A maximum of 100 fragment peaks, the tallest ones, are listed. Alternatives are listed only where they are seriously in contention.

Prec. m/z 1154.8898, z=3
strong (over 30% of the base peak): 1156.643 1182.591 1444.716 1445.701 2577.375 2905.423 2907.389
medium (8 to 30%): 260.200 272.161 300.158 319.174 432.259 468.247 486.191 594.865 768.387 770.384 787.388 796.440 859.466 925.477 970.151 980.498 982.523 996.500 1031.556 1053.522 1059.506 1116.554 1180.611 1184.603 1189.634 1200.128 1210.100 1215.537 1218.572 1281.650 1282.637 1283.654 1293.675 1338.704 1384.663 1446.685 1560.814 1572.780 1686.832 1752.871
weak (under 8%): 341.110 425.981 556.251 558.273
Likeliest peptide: VVEDNPEDFNGWVYLLQYVEQENHLLGSR
Certainty: 0.90
Runners-up: none
Modifications: none | Calculated mass: 3461.6528 Da | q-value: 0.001 | From protein: Pre-mRNA-processing factor 39 (prpf39, Q1JPZ7) | Location: 158-186 | Taxon: Danio rerio
Fragment annotation: y10 = 1182.591, y12 = 1444.716, y11 = 1281.650, y13 = 1572.780, y3 = 319.174, y7 = 796.440, y8 = 925.477, y4 = 432.259

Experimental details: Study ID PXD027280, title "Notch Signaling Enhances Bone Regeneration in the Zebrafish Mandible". Taxonomy: Danio rerio. enzyme=trypsin. Instrument = Q Exactive HF. Note that fragments of known charge are reported as if singly charged.